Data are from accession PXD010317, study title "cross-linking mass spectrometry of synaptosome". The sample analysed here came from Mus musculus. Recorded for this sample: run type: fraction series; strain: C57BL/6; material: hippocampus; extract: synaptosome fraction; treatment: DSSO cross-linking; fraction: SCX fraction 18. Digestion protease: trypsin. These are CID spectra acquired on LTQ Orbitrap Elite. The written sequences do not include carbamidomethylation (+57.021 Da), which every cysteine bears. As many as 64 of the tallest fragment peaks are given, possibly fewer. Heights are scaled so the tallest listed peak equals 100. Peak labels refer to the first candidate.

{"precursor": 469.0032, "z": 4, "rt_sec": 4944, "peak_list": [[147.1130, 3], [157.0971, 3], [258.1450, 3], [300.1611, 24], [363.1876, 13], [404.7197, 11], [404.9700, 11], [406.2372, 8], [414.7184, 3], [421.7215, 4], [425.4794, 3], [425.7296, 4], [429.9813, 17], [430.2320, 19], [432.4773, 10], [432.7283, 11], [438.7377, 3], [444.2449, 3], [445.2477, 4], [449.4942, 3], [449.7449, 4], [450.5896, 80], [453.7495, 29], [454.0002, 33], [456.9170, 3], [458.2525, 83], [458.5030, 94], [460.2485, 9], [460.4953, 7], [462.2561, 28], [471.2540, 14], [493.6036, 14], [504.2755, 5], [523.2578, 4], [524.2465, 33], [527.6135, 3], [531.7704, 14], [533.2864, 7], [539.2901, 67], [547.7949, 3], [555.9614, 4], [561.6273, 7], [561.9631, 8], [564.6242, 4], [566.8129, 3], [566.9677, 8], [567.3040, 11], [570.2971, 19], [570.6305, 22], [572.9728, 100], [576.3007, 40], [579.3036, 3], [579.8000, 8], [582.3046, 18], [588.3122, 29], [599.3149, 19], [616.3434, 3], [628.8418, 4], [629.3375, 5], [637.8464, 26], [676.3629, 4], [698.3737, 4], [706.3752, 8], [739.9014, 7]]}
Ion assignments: 147.1130 (y1) | 363.1876 (y3) | 462.2561 (y4) | 599.3149 (y5) | 300.1611 (y5^2) | 406.2372 (y7^2) | 547.7949 (y10^2) | 450.5896 (y12^3) | 739.9014 (y13^2) | 493.6036 (y13^3) | 539.2901 (y14^3) | 404.7197 (y14^4) | 572.9728 (y15^3) | 429.9813 (y15^4) | 157.0971 (b1) | 258.1450 (b2) | 524.2465 (b4) | 531.7704 (b9^2) | 588.3122 (b10^2) | 637.8464 (b11^2) | 706.3752 (b12^2) | 471.2540 (b12^3) | 504.2755 (b13^3) | 533.2864 (b14^3) | 576.3007 (b15^3) | 444.2449 (y4-H2O) | 523.2578 (b9-NH3^2) | 579.3036 (b10-H2O^2) | 579.8000 (b10-NH3^2) | 628.8418 (b11-H2O^2) | 629.3375 (b11-NH3^2) | 404.9700 (y14^4+i) | 430.2320 (y15^4+i)
Hits:
1) (carb)-LTHEVRGPELVHVSEK (0.75)
2) none of these (0.25)